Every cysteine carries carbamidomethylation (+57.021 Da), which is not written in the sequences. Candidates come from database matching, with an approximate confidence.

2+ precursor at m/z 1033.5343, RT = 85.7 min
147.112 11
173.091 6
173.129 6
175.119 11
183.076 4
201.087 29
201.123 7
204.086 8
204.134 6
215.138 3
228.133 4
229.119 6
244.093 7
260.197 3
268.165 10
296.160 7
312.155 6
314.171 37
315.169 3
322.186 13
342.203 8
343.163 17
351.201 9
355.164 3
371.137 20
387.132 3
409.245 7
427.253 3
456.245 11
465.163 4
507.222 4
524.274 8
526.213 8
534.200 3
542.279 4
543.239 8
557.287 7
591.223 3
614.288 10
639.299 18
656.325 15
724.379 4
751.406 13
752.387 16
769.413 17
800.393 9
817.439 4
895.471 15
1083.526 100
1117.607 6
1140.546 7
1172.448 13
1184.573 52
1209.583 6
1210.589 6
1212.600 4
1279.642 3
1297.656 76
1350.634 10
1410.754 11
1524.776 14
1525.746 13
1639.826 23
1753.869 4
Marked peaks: 175.119 y1+ +R; 322.186 y2+ +F; 614.288 y4+ +YE; 800.393 y6+ +SV; 1083.526 y8+ +PW; 1184.573 y9+ +T; 1297.656 y10+ +L; 1410.754 y11+ +I; 1524.776 y12+ +N; 1639.826 y13+ +D; 201.087 b2+ +EA; 314.171 b3+ +I; 427.253 b4+ +I; 542.279 b5+ +D; 656.325 b6+ +N; 769.413 b7+ +I; 1279.642 y10-H2O+; 183.076 b2-H2O+; 296.160 b3-H2O+; 409.245 b4-H2O+; 524.274 b5-H2O+; 639.299 b6-NH3+; 751.406 b7-H2O+; 752.387 b7-NH3+; 173.091 a2+; 201.123 internal ID-CO; 215.138 internal LT; 228.133 internal NI; 229.119 internal ID; 342.203 internal IID; 343.163 internal IDN; 456.245 internal IIDN
Sequence: EAIIDNILTPWSVYEFR
Probability: 99%
PTMs: none
Precursor error: +1.0 ppm
Bond coverage: 12 of 16
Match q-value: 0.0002
Organism: Psylliodes chrysocephalus
Observed mass: 2065.054 Da
Residues the ladder does not order: E1-A2, P10-W11, S12-V13, Y14-E15

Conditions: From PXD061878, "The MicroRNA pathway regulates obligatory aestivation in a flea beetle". Sample organism: Psylliodes chrysocephalus. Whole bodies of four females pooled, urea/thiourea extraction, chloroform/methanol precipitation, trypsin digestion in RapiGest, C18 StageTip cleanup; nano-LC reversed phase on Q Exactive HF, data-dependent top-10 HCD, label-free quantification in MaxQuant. Protease used: trypsin. The method of fragmentation was HCD.